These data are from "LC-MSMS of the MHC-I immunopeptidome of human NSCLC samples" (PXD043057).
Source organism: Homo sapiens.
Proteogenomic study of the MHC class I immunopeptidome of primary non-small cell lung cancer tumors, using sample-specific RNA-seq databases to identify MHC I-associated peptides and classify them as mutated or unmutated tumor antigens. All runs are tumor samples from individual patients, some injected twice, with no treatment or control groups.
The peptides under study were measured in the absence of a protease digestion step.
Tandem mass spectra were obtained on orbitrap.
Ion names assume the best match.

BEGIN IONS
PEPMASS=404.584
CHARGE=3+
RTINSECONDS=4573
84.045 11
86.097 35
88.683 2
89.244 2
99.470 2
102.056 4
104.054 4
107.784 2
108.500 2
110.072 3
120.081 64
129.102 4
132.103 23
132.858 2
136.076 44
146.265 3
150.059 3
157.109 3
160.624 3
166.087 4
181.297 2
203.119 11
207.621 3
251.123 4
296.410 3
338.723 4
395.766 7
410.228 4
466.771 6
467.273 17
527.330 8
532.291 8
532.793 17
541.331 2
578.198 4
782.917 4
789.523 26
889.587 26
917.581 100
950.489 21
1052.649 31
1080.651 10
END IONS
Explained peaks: {"132.10": "y1", "157.11": "b2++", "338.72": "b5++", "789.52": "b6", "917.58": "b7", "1080.65": "b8", "889.59": "a7", "1052.65": "a8", "84.05": "Q-NH3 immonium", "86.10": "L/I immonium", "110.07": "H immonium", "136.08": "Y immonium"}
Interpretation: RRHILLQYL (99%)
Modifications: none
Molecular formula: C56H94N18O12
Calculated mass: 1210.7299 Da
Backbone bonds with an ion: 5 of 8
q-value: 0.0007
Precursor neutral mass: 1210.730 Da
Residues the ladder does not order: H3-L5